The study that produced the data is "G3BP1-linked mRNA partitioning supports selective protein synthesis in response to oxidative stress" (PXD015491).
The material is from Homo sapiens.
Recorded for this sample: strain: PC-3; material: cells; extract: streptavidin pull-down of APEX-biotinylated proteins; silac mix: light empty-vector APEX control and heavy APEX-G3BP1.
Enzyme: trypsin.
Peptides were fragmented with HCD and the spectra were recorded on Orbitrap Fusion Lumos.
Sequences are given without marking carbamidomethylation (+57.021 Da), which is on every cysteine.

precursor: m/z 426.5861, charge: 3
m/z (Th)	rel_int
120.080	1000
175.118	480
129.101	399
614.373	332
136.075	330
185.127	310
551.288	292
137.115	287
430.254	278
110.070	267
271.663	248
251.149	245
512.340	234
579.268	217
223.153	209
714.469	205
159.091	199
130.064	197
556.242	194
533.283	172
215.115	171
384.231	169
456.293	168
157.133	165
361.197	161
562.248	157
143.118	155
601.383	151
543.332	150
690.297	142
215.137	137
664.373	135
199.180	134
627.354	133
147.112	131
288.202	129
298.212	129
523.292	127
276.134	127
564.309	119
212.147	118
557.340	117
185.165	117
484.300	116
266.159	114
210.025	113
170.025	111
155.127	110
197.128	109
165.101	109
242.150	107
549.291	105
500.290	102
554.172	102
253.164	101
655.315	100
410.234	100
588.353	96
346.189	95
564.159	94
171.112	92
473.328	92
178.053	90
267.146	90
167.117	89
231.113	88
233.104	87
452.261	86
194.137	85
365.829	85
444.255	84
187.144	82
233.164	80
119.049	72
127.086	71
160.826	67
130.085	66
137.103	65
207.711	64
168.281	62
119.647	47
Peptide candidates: {"K[+8.0142]VDEAIALFQK[+8.0142]": "99%"}
PTMs: a heavy SILAC label on K1 and a heavy SILAC label on K11; Measured neutral mass: 1276.736 Da; Stretches of unproven order: K1-A5, F9-Q10
Peak labels: 120.080 (imm. F) | 137.115 (y1-H2O) | 155.127 (y1) | 266.159 (y2-NH3) | 267.146 (b5-H2O 2+) | 298.212 (int(IAL)) | 430.254 (y3) | 523.292 (a5) | 533.283 (b5-H2O) | 543.332 (y4) | 551.288 (b5) | 614.373 (y5) | 664.373 (b6)